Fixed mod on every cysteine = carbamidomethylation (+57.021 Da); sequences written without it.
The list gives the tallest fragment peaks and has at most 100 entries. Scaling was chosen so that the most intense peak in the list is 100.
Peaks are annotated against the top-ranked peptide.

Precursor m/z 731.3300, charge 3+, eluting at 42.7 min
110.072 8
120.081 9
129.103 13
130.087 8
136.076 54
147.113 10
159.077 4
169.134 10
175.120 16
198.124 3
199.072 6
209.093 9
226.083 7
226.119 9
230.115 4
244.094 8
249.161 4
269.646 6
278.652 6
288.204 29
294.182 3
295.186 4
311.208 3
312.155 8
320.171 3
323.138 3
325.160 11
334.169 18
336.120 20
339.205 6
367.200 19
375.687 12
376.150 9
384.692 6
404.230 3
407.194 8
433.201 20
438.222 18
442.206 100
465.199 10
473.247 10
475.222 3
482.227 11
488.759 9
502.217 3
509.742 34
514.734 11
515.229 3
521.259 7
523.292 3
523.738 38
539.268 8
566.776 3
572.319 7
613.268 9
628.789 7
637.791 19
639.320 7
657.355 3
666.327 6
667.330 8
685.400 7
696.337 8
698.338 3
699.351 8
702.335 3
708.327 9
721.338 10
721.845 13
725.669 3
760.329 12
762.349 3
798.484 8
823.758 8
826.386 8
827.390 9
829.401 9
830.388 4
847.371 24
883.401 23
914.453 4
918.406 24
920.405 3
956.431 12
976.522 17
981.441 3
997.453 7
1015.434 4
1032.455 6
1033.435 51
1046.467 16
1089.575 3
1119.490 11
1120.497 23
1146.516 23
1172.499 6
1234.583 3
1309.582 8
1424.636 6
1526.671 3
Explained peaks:
  147.113 y1+ +K
  367.200 y3+ +GY
  482.227 y4+ +D
  613.268 y5+ +M
  760.329 y6+ +F
  847.371 y7+ +S
  918.406 y8+ +A
  1033.435 y9+ +N(deam)
  1146.516 y10+ +I
  1309.582 y11+ +Y
  438.222 b4+
  539.268 b5+ +T
  667.330 b6+ +Q
  334.169 b6++
  384.692 b7++ +T
  883.401 b8+ +D
  442.206 b8++
  1046.467 b9+ +Y
  523.738 b9++
  637.791 b11++ +IN(deam)
  129.103 y1-H2O+
  130.087 y1-NH3+
  465.199 y4-NH3+
  521.259 b5-H2O+
  325.160 b6-H2O++
  375.687 b7-H2O++
  433.201 b8-H2O++
  514.734 b9-H2O++
  515.229 b9-NH3++
  628.789 b11-H2O++
  159.077 AS internal
  230.115 TQ internal
  336.120 DGY internal
  110.072 immonium H
  120.081 immonium F
  136.076 immonium Y
Sequence: RSGHTQTDYIN(deam)ASFMDGYK
Estimated probability: 99%
Mods: deamidation on N11; Elemental formula: C94H138N26O33S; Backbone bonds with an ion: 14 of 18; Stretches of unproven order: R1-H4, G17-Y18

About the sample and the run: The specimen is from Homo sapiens. Peptides were generated by digestion with trypsin. Fragmentation | HCD.